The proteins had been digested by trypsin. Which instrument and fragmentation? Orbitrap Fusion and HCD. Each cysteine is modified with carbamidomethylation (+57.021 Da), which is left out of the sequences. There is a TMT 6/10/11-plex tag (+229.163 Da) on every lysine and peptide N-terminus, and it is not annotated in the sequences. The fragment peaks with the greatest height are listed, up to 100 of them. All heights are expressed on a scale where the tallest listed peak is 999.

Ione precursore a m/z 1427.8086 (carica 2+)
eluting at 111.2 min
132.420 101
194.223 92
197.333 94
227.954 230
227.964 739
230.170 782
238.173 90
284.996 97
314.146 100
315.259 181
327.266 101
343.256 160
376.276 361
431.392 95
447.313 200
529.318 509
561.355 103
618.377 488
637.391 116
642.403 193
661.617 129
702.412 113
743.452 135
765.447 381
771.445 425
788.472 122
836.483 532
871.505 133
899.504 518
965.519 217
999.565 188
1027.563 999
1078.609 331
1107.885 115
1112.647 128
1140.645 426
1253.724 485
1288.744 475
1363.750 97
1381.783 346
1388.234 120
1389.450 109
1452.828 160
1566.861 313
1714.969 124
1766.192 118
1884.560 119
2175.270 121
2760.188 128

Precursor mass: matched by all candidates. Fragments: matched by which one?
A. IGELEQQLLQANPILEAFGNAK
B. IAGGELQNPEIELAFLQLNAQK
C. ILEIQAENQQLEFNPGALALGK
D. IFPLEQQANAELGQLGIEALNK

A, IGELEQQLLQANPILEAFGNAK. The b and y ion matches total 21 for A, 2 for B, 4 for C and 2 for D.

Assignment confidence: 0.99
Identified fragments: b7 (1027.563); whole tag (230.170); y6 (836.483); b6 (899.504); b3 (529.318); y4 (618.377); b9 (1253.724); y10 (1288.744); b8 (1140.645); b5 (771.445); y5 (765.447); y1 (376.276); b10 (1381.783); y8 (1078.609); b12 (1566.861); y7 (965.519); y2 (447.313); b4 (642.403); a7 (999.565); a1 (315.259); b11 (1452.828); b1 (343.256); a5 (743.452); a6 (871.505); a8 (1112.647); y14 (1714.969); y3 (561.355); int(QAN) (314.146)